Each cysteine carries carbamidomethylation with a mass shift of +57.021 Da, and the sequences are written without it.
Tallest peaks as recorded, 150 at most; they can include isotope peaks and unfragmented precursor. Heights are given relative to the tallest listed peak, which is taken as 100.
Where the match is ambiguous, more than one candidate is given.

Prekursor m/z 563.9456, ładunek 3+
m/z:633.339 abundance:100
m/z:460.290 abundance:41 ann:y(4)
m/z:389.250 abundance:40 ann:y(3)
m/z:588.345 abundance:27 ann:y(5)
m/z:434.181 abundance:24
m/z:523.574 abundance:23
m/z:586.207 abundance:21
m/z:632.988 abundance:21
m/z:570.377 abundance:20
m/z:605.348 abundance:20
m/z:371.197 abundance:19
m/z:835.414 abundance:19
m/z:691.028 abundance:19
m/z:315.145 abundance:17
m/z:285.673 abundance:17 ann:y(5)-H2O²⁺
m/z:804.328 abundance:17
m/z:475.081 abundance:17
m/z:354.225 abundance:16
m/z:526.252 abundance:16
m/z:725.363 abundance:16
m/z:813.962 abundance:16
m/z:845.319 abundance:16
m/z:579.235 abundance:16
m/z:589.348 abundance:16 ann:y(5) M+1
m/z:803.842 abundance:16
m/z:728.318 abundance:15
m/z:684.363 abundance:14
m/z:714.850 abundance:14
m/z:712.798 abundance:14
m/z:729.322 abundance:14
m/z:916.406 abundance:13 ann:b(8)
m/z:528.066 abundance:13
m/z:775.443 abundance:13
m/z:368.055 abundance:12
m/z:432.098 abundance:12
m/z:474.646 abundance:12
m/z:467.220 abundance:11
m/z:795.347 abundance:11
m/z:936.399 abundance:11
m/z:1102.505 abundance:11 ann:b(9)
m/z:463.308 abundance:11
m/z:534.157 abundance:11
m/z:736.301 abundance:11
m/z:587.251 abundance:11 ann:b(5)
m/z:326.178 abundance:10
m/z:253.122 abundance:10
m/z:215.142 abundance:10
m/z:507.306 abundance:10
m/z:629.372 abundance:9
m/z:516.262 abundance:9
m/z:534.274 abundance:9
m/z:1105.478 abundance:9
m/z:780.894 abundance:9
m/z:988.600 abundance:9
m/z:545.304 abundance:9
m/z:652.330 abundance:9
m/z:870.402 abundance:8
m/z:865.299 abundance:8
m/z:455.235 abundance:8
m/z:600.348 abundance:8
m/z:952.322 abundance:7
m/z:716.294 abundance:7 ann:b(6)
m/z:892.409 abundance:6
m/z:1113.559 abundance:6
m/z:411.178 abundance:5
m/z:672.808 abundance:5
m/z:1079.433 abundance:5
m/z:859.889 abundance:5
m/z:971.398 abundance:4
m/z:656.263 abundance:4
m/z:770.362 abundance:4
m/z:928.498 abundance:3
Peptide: TPQMEESLWQAITR - 90%
Modified residues: none
Chemical formula: C73H116N20O24S
Calculated mass: 1688.8192 Da
Explained intensity: 18%
Backbone bonds with an ion: 6 of 13
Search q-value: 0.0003
Source protein: Methylenetetrahydrofolate reductase (CCNA_02224, A0A0H3C9A8)
Position in protein: 34-47
Species: Caulobacter vibrioides
Residues whose order the peaks leave open: T1-E5, S7-L8, I12-R14

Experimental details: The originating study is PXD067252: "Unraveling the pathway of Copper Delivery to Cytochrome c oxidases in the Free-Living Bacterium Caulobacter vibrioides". Material from Caulobacter vibrioides NA1000 was analysed. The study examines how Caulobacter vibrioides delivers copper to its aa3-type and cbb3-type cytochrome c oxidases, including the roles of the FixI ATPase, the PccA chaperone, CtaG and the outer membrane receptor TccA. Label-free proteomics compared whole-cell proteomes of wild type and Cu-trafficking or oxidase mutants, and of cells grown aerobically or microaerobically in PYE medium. Sample details: strain: NA1000; material: whole cells. For digestion, trypsin was used. Instrument of acquisition: timsTOF Pro.